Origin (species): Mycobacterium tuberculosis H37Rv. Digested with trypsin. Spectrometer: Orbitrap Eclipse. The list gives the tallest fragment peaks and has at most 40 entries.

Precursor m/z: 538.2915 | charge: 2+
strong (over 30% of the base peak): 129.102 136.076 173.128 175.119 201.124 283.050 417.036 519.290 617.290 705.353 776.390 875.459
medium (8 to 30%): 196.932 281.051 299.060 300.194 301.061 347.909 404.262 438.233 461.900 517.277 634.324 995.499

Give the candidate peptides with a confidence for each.
TVVAAN(+0.98)DTKR 99%

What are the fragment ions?
a2 173.13
y1 175.12
b2 201.12
b3 300.19
y3 404.26
y8 2+ 438.23
y4 519.29
y5-NH3 617.29
y6 705.35
y7 776.39
y8 875.46

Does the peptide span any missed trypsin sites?
1 altogether: after K9.